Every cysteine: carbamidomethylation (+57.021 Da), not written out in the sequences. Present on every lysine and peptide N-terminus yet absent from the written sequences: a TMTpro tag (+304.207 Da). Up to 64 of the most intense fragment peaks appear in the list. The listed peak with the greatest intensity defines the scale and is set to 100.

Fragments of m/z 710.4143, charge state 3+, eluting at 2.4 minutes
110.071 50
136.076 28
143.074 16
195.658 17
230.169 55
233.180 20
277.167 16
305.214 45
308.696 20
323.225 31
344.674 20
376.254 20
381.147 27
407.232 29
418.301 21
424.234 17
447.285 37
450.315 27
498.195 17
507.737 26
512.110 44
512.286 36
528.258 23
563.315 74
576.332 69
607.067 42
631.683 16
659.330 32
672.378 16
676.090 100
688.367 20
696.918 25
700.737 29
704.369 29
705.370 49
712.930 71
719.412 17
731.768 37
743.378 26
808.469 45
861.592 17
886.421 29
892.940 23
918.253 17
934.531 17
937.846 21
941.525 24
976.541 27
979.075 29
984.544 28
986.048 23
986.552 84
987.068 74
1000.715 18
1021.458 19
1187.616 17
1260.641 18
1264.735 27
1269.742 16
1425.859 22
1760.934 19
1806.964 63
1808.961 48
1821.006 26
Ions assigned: 808.469 is y4, 712.930 is y7^2+ +PSK, 447.285 is b2 +AA, 576.332 is b3 +E, 705.370 is b4 +E, 305.214 is whole tag
Likeliest peptide: AAEEPSKVEEK
Conf.: 90%
Modified residues: only the fixed ones
Precursor error: +0.6 ppm
Bonds covered: 4 of 10
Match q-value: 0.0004
Protein: Myristoylated alanine-rich C-kinase substrate (MARCKS, P29966)
Observed mass: 2128.221 Da
Order taken from the database: A1-A2, P5-K7, V8-K11

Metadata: The specimen is from Homo sapiens. Sample conditions: run type: fraction series; material: spinal cord tissue; extract: high-pH reversed-phase peptide fraction; fraction: 55. Enzyme used for proteolysis: trypsin. Acquired on Orbitrap Astral with HCD.